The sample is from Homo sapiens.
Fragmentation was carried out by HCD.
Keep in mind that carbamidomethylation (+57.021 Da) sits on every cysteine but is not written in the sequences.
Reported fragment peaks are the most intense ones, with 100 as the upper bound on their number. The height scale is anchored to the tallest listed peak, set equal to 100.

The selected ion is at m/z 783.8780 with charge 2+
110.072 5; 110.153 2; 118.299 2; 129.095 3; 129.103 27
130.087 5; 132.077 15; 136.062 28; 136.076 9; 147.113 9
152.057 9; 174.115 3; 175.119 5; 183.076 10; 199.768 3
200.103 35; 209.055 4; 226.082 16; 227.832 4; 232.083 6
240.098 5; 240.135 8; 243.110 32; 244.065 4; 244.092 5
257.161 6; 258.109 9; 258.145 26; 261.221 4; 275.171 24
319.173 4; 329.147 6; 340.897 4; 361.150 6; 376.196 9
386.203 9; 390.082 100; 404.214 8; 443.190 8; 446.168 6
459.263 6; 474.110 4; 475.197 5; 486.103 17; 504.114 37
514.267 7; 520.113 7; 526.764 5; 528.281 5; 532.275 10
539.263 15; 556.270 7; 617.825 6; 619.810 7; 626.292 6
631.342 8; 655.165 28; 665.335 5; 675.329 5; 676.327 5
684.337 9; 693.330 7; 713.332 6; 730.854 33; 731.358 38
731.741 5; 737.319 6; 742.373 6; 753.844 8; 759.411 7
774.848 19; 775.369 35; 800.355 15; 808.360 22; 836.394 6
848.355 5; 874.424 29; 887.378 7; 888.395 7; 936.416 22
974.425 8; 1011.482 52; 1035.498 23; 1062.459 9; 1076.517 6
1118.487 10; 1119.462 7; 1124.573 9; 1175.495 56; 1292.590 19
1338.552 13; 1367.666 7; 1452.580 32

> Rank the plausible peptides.
AQENLHDQVQEQK, confident, 99%

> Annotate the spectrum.
147.11: y1, 275.17: y2, 404.21: y3, 532.28: y4, 631.34: y5, 759.41: y6, 874.42: y7, 1011.48: y8, 1124.57: y9, 619.81: y10++, 1367.67: y11, 684.34: y11++, 200.10: b2, 329.15: b3, 443.19: b4, 556.27: b5, 693.33: b6, 808.36: b7, 936.42: b8, 1035.50: b9, 1292.59: b11, 129.10: y1-H2O, 130.09: y1-NH3, 257.16: y2-H2O, 258.15: y2-NH3, 386.20: y3-H2O, 514.27: y4-H2O, 742.37: y6-NH3, 183.08: b2-NH3, 675.33: b6-H2O, 528.28: a5, 665.34: a6, 775.37: p-NH3++, 110.07: imm. H